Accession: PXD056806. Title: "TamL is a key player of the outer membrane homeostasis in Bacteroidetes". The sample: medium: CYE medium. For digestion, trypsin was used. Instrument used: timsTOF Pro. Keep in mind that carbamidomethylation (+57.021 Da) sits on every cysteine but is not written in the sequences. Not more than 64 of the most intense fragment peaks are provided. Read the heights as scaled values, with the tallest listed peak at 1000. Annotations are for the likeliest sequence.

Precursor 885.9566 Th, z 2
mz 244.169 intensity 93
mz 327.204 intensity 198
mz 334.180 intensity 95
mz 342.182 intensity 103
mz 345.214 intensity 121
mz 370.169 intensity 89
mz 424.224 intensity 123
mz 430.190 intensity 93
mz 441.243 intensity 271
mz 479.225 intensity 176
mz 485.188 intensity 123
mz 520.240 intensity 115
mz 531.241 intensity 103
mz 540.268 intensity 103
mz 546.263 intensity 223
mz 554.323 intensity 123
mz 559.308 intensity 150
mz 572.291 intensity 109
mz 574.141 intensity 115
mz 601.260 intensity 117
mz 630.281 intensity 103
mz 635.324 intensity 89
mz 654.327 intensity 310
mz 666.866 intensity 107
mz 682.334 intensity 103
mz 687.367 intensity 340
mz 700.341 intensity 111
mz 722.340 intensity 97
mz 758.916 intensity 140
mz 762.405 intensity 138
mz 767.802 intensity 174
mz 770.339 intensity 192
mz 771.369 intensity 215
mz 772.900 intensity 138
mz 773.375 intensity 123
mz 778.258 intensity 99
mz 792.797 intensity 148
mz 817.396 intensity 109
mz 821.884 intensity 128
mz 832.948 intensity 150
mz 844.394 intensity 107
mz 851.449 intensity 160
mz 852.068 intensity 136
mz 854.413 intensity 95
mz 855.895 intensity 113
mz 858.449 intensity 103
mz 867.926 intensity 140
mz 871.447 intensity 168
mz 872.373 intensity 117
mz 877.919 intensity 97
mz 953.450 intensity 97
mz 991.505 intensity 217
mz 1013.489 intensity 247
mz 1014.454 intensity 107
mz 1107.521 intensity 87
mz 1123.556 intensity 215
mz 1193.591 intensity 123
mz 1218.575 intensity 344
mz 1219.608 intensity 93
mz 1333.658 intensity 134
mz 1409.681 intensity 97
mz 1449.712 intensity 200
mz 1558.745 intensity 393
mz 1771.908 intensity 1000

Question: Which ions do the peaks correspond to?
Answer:
244.169 → y2
345.214 → y3
559.308 → y5
687.367 → y6
1013.489 → y8
1558.745 → y13
554.323 → b5
327.204 → y3-H2O
771.369 → y13-NH3++
1409.681 → b12-NH3

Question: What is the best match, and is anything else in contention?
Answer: {"LVLNNGFYYQDVTPK": "99%"}

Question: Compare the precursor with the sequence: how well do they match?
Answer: Theoretical m/z = 885.9567, thus error = -0.1 ppm.

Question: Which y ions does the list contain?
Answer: y2, y3, y5, y6, y8 and y13.

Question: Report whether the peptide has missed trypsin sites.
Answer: No site was missed.